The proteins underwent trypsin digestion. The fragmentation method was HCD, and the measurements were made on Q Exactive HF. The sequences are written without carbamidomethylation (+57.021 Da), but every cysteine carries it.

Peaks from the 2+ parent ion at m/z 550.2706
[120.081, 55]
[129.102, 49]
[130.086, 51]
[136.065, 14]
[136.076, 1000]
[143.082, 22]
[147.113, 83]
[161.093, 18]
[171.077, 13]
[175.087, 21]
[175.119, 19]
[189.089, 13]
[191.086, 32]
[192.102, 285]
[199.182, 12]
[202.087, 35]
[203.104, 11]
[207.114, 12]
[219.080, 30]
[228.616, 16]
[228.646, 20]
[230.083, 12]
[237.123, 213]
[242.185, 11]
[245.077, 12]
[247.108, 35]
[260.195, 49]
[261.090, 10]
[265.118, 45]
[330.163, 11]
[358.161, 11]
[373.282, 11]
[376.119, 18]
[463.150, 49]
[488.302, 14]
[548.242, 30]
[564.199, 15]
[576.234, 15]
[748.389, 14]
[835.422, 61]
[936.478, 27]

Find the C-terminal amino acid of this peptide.
Lysine, written K.

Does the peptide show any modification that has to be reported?
None.

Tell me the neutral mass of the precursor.
Computed: 1098.527 Da. Method: (m/z − 1.00728) × 2.

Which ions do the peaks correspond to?
147.113 → y1 +K
260.195 → y2 +I
373.282 → y3 +I
488.302 → y4 +D
748.389 → y6 +ME
835.422 → y7 +S
936.478 → y8 +T
265.118 → b2 +YT
129.102 → y1-H2O
130.086 → y1-NH3
242.185 → y2-H2O
247.108 → b2-H2O
237.123 → a2
191.086 → internal SM-CO
219.080 → internal SM
245.077 → internal ED
261.090 → internal ME
358.161 → internal EDI
376.119 → internal MED
463.150 → internal SMED
136.076 → imm. Y

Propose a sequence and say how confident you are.
YTSMEDIIK
Reliability: very strong
Could also be: none

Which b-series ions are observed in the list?
b2.

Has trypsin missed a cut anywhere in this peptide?
No, none.

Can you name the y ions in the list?
y1, y2, y3, y4, y6, y7 and y8.

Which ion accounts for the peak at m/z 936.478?
That's y8 at m/z 936.478, in other words the last 8 residues (TSMEDIIK), charge 1+.